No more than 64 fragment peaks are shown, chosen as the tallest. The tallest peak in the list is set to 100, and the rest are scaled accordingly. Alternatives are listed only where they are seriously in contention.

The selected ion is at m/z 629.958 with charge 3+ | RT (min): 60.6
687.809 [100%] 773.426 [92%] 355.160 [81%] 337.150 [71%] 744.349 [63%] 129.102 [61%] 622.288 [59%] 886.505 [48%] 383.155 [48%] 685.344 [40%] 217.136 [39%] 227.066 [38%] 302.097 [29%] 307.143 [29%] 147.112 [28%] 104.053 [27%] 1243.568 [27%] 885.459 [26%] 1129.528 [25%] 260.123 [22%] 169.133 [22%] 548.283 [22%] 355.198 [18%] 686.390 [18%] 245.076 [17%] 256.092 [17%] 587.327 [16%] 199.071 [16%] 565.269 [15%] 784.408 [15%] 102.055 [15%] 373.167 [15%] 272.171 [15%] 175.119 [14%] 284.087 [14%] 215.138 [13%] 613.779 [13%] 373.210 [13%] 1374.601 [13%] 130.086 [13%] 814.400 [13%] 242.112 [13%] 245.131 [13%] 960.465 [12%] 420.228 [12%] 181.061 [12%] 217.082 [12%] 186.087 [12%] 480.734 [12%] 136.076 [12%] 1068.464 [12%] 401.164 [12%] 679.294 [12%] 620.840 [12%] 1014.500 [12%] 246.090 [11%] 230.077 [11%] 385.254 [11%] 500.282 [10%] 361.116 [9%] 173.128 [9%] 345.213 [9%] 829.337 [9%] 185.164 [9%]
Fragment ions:
| m/z | ion |
|---|---|
| 102.06 | a1 |
| 104.05 | immonium M |
| 129.10 | y1-H2O |
| 130.09 | y1-NH3 |
| 147.11 | y1 |
| 217.08 | a2 |
| 217.14 | int IM-CO |
| 227.07 | b2-H2O |
| 230.08 | int ND |
| 245.08 | b2 |
| 245.13 | int IM |
| 246.09 | int MN |
| 284.09 | b3-H2O |
| 302.10 | b3 |
| 307.14 | y2 |
| 361.12 | int MND |
| 383.16 | b4-H2O |
| 401.16 | b4 |
| 420.23 | y3 |
| 548.28 | y4 |
| 565.27 | y9²⁺ |
| 613.78 | y10-NH3²⁺ |
| 622.29 | y10²⁺ |
| 679.29 | y11-NH3²⁺ |
| 685.34 | y5 |
| 687.81 | y11²⁺ |
| 744.35 | y12²⁺ |
| 784.41 | y6 |
| 885.46 | y7 |
| 1014.50 | y8 |
| 1129.53 | y9 |
| 1243.57 | y10 |
| 1374.60 | y11 |
Match: EDGVIMNDETVHQLC(cam)K
Certainty: near certain, 99%
Mods: carbamidomethylation on C15 | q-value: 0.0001 | Precursor neutral mass: 1886.852 Da | Stretches of unproven order: E1-D2

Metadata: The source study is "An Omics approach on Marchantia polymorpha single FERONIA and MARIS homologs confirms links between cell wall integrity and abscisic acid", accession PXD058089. The material is from Marchantia polymorpha. The sample: run type: fraction series; material: thallus with rhizoids; pooled conditions: Tak-1, Tak-2, Mpfer-1, Mpmri-1; extract: strong cation exchange fractionation; fraction: SCX fraction 6. Cleaved with trypsin. Note that the data were acquired on Q Exactive Plus with HCD fragmentation.